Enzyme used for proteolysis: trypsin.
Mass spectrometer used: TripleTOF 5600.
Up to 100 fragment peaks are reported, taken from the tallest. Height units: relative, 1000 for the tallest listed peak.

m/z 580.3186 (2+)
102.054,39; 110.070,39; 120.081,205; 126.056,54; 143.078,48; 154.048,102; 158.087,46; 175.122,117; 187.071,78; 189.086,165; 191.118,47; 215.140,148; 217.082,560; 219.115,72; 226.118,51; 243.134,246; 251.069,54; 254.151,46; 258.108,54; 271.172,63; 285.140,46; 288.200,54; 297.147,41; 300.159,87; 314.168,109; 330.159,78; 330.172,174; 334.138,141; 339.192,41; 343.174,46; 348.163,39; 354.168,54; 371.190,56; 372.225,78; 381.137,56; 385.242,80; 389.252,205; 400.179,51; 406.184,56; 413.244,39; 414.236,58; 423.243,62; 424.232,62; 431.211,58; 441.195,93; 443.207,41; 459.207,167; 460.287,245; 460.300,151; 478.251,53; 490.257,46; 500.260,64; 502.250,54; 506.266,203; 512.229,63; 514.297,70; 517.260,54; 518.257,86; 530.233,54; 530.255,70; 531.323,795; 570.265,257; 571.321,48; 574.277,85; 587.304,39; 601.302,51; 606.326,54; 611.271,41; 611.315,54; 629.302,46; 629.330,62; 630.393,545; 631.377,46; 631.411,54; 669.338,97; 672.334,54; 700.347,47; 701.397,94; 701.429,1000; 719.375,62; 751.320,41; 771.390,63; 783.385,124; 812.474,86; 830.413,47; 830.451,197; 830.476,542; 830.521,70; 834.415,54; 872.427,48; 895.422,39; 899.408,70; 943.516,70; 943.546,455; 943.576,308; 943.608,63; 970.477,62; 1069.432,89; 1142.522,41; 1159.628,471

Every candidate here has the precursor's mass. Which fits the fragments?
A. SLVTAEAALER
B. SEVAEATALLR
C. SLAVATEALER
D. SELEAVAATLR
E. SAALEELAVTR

Candidate D: SELEAVAATLR.

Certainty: 99%
Identified fragments:
y7	701.429
y5	531.323
b2	217.082
y6	630.393
y8	830.476
precursor	1159.628
y9	943.546
internal-EL	243.134
y4	460.287
y3	389.252
b3	330.172
b4	459.207
a2	189.086
internal-TL	215.140
y1	175.122
internal-LEA	314.168
b4-H2O	441.195
y8-H2O	812.474
y3-NH3	372.225
b5	530.255
y5-NH3	514.297
y2-NH3	271.172
b5-H2O	512.229
b8	771.390
a4	431.211
internal-EAVA	371.190
a5	502.250
y2	288.200
b6-H2O	611.315
b9	872.427
precursor-H2O^2+	571.321
b7	700.347
b6	629.302
E immonium	102.054